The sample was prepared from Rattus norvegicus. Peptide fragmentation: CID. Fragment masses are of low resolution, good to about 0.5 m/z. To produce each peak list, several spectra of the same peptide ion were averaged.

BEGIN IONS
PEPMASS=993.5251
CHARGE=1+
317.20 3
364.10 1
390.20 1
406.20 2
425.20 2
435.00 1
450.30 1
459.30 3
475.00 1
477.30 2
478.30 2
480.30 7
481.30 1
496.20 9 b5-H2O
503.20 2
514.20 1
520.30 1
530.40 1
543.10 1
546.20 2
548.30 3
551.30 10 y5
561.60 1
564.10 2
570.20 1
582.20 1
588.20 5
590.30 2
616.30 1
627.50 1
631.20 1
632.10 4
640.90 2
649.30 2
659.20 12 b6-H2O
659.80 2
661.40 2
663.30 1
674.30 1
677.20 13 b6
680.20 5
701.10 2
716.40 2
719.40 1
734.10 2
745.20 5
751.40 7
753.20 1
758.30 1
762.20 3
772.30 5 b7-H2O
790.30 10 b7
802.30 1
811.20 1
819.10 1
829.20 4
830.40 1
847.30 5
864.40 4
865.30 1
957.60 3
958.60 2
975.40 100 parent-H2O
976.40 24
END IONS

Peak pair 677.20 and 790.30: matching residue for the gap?
The gap comes to 113.10. The residue that fits is leucine or isoleucine (L/I), residue mass 113.08.

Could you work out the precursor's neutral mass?
992.518 Da [(m/z − 1.00728) × 1].

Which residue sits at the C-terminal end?
Residue: lysine (K).

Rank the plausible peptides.
EIAEAYLGK
Confidence: firm